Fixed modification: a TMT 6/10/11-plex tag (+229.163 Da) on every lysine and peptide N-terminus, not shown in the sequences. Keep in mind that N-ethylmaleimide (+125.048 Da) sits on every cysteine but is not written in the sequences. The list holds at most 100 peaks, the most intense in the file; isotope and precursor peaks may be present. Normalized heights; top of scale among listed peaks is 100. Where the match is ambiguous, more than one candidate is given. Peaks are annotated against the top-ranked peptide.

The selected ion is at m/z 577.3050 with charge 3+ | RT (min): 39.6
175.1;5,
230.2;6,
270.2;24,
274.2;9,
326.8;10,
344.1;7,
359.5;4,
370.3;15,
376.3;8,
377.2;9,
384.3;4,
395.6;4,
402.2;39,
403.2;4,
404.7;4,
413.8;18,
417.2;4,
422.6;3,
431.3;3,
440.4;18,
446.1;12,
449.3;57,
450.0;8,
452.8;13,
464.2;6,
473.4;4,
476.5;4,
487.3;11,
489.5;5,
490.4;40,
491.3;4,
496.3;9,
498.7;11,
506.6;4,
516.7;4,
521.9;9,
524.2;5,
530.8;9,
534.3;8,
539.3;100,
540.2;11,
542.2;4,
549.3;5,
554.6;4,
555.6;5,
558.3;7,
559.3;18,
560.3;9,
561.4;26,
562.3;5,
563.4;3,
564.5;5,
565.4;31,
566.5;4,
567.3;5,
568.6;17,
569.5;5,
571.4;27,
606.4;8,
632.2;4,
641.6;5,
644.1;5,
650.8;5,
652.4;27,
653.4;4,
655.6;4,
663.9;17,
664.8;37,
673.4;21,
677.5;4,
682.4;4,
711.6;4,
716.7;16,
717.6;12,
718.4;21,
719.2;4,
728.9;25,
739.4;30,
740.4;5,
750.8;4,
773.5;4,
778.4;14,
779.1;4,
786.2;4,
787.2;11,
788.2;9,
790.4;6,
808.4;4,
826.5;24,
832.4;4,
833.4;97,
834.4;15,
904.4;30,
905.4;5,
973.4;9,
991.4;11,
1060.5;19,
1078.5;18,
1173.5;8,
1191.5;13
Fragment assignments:
175.1 y1 +R
274.2 y2 +V
402.2 y3 +Q
539.3 y4 +H
652.4 y5 +L
326.8 y5++
739.4 y6 +S
370.3 y6++
826.5 y7 +S
413.8 y7++
449.3 y8++ +A
677.5 y11++ +ICD
377.2 b1 +F
490.4 b2 +I
718.4 b3 +C
833.4 b4 +D
904.4 b5 +A
991.4 b6 +S
496.3 b6++
1078.5 b7 +S
1191.5 b8 +L
664.8 b9++ +H
728.9 b10++ +Q
778.4 b11++ +V
384.3 y3-H2O
808.4 y7-H2O
440.4 y8-H2O++
487.3 b6-H2O++
1060.5 b7-H2O
530.8 b7-H2O++
270.2 y4++ or y7-H2O+++
571.4 parent-H2O+++
403.2 y3 iso1
491.3 b2 iso1
540.2 y4 iso1
653.4 y5 iso1
719.2 b3 iso1
740.4 y6 iso1
834.4 b4 iso1
905.4 b5 iso1
Best candidate: FICDASSLHQVR - 0.99
Monoisotopic mass: 1728.8820 Da
Share of listed intensity explained: 65%
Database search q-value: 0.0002
From protein: Translational activator of cytochrome c oxidase 1 (Taco1, Q8K0Z7)
Precursor neutral mass: 1728.893 Da

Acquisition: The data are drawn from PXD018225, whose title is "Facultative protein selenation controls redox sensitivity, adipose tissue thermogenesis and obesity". Species: Mus musculus. Proteolysis: trypsin. Note that the data were acquired on LTQ Orbitrap Velos with CID fragmentation. Low-resolution MS/MS; allow 0.5 m/z on fragment masses.